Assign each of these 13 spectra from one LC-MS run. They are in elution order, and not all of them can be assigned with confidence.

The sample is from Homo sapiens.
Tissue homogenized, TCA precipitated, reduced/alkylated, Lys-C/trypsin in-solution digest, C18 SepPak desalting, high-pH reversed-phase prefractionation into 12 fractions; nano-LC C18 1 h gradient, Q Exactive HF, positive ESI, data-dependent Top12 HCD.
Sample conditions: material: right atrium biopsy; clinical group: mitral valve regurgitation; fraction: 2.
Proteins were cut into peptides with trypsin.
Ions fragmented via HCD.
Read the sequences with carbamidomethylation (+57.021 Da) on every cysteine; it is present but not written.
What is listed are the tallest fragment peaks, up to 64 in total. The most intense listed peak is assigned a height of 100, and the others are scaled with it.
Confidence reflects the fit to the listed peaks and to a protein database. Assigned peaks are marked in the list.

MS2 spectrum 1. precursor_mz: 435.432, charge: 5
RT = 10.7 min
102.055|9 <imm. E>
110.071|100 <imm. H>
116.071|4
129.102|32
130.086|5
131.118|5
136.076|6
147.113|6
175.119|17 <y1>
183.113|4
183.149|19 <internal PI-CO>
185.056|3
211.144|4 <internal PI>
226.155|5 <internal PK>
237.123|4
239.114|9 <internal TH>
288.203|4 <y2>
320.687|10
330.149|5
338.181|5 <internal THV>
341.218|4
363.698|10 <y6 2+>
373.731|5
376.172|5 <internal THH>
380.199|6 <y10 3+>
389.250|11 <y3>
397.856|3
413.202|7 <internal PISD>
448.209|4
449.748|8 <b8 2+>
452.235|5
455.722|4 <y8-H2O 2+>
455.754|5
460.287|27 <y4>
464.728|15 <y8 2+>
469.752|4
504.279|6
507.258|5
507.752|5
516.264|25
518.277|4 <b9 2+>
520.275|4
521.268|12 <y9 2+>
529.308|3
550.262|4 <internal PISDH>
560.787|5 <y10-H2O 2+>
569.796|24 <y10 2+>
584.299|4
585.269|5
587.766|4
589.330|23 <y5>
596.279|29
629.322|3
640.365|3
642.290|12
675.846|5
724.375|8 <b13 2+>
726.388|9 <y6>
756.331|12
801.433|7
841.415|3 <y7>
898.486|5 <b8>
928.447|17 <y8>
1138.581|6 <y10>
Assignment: PPKTHVTHHPISDHEATLR (prob. 0.60); PPKTHVTHHPLSDHEATLR (prob. 0.35)
Mass alone cannot separate the I and L versions.

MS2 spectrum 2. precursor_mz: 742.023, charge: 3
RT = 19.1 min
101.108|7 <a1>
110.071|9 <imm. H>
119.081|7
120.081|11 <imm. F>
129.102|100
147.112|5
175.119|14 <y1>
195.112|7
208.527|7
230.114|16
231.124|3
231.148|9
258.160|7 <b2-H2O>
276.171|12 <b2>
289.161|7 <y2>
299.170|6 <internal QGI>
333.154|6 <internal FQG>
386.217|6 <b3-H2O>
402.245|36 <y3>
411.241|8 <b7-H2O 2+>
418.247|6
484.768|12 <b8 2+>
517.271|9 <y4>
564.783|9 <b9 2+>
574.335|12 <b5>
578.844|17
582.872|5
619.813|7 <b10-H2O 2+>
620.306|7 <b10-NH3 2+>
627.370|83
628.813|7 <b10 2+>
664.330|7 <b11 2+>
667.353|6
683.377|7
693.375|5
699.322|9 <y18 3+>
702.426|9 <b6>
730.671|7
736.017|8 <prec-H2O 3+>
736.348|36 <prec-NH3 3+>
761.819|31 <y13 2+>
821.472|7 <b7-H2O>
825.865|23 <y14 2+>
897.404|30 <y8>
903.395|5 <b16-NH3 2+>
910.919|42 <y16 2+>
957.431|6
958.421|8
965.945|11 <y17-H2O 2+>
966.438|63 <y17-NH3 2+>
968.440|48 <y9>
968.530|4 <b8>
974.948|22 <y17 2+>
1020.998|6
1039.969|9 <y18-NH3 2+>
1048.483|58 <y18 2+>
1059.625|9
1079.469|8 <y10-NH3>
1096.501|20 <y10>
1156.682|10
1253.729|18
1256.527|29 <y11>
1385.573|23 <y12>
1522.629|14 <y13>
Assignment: KFQGIKHECQAN[Ammonia-loss]GPEDLNR (prob. 0.70); something unlisted (prob. 0.30)

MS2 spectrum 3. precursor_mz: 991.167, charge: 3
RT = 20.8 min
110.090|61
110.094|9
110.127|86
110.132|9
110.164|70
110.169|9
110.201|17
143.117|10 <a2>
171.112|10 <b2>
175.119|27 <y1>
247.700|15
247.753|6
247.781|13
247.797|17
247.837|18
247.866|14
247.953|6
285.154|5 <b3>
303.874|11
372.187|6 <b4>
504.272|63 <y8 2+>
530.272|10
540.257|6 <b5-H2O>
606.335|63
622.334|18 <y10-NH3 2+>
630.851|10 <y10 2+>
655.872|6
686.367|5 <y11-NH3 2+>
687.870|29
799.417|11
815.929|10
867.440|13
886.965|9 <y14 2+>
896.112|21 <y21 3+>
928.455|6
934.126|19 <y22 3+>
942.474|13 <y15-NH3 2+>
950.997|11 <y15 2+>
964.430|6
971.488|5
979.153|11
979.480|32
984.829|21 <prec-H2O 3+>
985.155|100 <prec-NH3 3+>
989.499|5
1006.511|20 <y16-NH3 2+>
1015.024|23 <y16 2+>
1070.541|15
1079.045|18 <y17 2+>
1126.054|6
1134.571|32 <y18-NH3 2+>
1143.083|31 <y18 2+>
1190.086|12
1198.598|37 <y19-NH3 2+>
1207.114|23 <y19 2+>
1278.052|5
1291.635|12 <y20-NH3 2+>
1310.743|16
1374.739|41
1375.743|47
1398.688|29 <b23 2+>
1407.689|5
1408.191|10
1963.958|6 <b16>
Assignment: GLNSWQQQQQQQQQPRPPPRQQER via the M+1 peak (prob. 0.99)
Chemical formula: C124H196N46O40 | Calculated monoisotopic mass: 2969.4717 Da

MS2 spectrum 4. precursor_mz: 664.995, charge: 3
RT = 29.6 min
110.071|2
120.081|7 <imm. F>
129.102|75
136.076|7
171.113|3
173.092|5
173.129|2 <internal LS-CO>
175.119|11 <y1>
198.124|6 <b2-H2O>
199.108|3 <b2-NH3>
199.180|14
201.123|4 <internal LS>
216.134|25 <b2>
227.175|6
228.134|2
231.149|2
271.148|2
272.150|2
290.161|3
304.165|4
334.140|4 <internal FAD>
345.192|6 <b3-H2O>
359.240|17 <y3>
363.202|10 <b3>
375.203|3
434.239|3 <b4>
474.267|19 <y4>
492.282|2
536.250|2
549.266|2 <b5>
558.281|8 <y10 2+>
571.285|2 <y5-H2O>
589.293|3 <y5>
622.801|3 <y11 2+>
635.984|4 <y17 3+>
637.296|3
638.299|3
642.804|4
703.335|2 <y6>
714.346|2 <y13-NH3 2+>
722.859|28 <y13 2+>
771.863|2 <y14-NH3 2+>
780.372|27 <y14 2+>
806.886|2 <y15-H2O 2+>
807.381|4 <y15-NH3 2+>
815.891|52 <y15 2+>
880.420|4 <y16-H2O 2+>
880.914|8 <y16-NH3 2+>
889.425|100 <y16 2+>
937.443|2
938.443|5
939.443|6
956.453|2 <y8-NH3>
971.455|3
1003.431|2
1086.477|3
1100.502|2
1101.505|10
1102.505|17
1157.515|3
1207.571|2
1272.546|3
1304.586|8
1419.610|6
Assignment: SKFADLSEAANRNN[Deamidated]DALR (prob. 0.95)
Chemical formula: C82H133N27O31 | Calculated monoisotopic mass: 1991.9661 Da

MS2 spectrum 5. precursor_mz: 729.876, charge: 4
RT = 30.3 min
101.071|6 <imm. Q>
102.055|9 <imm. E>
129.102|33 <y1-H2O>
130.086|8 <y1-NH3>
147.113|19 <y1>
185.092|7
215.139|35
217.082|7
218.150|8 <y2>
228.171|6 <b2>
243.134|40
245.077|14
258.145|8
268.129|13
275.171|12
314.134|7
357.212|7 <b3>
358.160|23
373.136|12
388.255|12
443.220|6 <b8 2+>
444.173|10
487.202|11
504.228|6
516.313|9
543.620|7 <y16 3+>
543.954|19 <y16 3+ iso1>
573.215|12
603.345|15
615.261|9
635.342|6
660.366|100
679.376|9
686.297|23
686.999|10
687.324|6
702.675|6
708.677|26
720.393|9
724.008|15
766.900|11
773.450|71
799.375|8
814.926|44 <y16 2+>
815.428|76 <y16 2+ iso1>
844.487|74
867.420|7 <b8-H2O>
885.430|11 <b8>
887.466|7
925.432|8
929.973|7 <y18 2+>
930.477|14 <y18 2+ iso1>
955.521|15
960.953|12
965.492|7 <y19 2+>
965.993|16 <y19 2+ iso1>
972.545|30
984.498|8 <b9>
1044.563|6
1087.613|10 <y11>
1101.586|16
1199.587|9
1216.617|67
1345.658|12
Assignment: VKEPSQDTVATEPSEVEGSAANKEVLAK via the M+3 peak (prob. 0.90)
Chemical formula: C123H205N33O48 | Calculated monoisotopic mass: 2912.4615 Da

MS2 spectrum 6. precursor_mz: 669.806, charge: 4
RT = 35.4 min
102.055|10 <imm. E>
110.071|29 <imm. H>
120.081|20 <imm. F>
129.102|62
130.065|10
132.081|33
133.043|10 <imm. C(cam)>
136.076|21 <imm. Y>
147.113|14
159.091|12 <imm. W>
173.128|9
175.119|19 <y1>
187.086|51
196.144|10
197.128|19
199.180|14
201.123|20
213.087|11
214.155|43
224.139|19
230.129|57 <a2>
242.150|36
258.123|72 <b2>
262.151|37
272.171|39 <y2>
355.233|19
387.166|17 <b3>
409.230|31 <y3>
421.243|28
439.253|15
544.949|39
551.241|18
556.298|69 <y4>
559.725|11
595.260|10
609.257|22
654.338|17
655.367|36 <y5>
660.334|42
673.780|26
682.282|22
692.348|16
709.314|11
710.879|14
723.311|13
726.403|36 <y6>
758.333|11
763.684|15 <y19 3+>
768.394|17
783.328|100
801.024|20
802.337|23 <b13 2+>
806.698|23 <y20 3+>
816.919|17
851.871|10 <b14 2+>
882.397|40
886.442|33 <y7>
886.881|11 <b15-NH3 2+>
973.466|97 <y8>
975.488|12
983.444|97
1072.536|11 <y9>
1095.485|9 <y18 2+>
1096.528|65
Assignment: AWEVDTCRGHYNNVSCAVFHPR via the M+1 peak (prob. 0.99)
Chemical formula: C115H167N37O34S2 | Calculated monoisotopic mass: 2674.1918 Da

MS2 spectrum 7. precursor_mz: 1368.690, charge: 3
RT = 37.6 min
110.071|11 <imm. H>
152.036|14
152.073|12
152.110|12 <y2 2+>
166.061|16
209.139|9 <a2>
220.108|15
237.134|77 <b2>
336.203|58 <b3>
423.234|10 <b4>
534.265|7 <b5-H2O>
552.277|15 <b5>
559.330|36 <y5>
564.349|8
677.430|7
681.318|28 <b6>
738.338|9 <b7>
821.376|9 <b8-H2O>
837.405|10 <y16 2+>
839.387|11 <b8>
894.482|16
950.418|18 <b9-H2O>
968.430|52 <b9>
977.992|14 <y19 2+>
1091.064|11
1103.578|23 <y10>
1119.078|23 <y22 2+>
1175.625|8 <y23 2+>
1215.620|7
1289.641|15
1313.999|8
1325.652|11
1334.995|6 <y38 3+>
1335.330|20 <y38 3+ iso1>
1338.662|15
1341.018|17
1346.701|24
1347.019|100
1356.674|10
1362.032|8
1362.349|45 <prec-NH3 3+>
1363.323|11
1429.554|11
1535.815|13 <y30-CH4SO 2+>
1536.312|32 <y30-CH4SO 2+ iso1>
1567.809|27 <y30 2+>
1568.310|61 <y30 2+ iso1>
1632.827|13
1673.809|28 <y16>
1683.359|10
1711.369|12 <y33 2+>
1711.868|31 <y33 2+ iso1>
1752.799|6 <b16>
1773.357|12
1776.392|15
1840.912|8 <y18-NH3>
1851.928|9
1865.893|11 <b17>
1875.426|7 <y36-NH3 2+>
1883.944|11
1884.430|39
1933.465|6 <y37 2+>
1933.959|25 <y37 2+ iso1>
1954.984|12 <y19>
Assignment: VHVSEEGTEPEAM[Oxidation]LQVLGPKPALPAGTEDTAKEDAANRK via the M+2 peak (prob. 0.75); VHVSEEGTEPEAM[Oxidation]LQ[Deamidated]VLGPKPALPAGTEDTAKEDAANRK via the M+1 peak (prob. 0.15)
Deamidation and a 13C precursor both add about 1 Da.

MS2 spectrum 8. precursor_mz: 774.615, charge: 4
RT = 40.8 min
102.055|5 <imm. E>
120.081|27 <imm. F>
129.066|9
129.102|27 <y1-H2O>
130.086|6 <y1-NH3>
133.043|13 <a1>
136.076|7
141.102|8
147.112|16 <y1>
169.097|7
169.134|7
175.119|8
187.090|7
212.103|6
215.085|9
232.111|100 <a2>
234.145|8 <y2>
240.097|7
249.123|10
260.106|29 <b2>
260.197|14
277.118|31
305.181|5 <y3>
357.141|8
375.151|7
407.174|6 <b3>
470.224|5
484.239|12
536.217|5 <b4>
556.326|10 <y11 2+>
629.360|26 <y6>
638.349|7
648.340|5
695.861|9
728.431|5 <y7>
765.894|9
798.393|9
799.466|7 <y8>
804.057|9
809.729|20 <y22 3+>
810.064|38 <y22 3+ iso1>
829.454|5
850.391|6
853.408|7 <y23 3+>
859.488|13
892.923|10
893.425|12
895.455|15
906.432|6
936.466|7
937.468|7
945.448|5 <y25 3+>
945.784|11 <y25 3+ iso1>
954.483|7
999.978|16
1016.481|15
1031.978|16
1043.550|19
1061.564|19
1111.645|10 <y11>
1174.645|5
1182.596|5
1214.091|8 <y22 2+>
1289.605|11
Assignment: CVFEMPNENDKLNDM[Oxidation]EPSKAVPLNASK via the M+2 peak (prob. 0.75); CVFEM[Oxidation]PNENDKLNDMEPSKAVPLNASK via the M+2 peak (prob. 0.10); something unlisted (prob. 0.15)
The fragments leave the site open.

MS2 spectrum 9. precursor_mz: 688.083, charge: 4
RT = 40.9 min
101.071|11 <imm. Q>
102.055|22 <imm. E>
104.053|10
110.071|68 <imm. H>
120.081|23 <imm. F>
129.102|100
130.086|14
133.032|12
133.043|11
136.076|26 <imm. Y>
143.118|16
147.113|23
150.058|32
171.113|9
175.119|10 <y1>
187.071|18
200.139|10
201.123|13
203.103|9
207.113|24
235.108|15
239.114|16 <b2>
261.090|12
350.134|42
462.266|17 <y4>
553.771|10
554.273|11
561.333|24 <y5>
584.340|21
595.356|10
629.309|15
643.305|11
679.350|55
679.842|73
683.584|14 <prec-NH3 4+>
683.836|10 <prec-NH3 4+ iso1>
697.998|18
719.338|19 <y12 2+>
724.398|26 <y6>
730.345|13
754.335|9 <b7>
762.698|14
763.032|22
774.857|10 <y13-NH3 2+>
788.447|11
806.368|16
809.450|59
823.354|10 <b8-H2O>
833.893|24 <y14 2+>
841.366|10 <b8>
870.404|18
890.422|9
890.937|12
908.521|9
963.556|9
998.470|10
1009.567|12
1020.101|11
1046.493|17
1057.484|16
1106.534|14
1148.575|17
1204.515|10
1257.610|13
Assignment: HTTDLDASKITQGQFDEHYVLSSR via the M+1 peak (prob. 0.75); HTTDLDASKITQ[Deamidated]GQFDEHYVLSSR (prob. 0.10); something unlisted (prob. 0.15)
Deamidation and a 13C precursor both add about 1 Da.

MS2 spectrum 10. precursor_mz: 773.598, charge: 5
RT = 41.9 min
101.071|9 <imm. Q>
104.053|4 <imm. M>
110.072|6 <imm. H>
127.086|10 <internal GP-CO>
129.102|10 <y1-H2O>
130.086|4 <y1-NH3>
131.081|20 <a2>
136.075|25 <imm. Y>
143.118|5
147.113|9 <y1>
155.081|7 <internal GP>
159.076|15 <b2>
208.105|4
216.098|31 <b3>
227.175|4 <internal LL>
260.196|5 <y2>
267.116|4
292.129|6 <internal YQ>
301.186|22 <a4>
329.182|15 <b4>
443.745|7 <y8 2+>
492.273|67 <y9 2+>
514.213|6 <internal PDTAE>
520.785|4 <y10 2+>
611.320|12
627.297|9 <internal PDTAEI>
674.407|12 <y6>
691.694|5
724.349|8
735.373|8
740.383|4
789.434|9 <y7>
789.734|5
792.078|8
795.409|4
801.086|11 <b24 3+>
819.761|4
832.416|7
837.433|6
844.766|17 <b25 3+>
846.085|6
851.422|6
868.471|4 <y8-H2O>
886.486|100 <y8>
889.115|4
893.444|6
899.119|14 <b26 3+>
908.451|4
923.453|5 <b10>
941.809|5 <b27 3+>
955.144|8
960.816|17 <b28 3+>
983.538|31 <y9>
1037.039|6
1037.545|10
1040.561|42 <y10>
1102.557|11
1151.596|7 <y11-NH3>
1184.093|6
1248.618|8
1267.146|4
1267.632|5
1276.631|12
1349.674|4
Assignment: SAGLPSHSSVISQHSKGSKSPDLLMYQGPPDTAEIIK via the M+1 peak (prob. 0.80); SAGLPSHSSVISQHSKGSKSPDLLMYQ[Deamidated]GPPDTAEIIK (prob. 0.05); SAGLPSHSSVISQ[Deamidated]HSKGSKSPDLLMYQGPPDTAEIIK (prob. 0.05)
Deamidation and a 13C precursor both add about 1 Da.

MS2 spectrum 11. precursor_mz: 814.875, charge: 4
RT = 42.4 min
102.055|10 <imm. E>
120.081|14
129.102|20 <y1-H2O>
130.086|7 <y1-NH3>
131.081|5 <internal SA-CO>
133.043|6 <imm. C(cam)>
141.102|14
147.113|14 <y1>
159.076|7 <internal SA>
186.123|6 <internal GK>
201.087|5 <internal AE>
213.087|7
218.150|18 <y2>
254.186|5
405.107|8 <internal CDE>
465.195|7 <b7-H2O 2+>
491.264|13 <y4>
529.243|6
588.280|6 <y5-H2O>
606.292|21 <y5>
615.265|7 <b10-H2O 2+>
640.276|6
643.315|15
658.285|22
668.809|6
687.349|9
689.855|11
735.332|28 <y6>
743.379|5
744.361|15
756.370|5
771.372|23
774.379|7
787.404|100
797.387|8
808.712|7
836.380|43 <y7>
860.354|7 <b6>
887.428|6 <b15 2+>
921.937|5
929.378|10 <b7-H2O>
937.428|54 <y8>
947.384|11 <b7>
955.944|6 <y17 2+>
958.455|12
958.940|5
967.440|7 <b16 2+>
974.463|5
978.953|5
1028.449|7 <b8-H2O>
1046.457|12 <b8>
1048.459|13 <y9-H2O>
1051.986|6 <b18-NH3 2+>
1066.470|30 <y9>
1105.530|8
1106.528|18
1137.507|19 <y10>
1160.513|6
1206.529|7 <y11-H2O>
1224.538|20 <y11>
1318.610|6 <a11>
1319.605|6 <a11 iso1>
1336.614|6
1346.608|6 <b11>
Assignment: [Formyl]-LKCDEWSVNSVGKIECVSAETTEDCIAK (prob. 0.80); something unlisted (prob. 0.20)

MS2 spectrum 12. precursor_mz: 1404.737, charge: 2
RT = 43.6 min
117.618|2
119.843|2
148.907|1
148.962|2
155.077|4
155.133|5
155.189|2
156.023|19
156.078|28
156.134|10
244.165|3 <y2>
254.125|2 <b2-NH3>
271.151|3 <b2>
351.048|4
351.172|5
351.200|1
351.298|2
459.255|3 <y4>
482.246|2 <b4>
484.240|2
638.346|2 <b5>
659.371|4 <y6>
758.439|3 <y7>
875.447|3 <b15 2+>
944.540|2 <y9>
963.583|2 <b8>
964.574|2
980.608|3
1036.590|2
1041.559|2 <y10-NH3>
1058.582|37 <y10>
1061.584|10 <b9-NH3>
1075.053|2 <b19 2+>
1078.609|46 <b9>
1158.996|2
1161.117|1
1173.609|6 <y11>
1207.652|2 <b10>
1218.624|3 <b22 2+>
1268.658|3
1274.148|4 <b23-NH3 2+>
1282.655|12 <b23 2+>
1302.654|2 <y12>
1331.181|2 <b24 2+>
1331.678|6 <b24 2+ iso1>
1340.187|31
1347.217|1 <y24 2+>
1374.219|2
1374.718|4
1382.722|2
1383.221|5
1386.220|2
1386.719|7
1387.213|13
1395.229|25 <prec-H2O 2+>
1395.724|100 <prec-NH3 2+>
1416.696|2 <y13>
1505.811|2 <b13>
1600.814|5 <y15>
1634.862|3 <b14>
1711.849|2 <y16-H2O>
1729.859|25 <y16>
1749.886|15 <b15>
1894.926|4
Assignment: NRPNRLIVDEAINEDNSVVSLSQPK via the M+1 peak (prob. 0.99)
Chemical formula: C118H199N37O42 | Calculated monoisotopic mass: 2806.4573 Da

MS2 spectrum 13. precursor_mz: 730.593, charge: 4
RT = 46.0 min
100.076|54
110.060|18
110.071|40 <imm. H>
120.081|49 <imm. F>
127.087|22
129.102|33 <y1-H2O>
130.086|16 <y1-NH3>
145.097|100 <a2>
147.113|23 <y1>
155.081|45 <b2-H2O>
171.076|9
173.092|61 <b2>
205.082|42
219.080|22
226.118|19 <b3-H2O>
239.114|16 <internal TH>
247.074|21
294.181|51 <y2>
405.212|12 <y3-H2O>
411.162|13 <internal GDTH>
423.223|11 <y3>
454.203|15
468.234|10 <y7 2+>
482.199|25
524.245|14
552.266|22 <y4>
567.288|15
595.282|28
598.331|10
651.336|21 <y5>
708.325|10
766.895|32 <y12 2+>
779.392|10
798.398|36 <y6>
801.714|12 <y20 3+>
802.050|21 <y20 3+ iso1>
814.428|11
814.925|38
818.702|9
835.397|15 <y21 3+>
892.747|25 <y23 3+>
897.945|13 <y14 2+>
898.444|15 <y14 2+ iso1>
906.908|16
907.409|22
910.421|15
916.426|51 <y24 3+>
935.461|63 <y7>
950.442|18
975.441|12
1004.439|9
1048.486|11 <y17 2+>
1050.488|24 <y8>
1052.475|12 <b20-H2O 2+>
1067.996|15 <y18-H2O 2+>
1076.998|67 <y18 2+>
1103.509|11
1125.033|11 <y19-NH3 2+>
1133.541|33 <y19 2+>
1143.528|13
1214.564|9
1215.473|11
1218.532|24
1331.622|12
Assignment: ATAGDTHLGGEDFDNRLVN[Deamidated]HFVEEFK (prob. 0.98)
Chemical formula: C128H187N35O44 | Calculated monoisotopic mass: 2918.3471 Da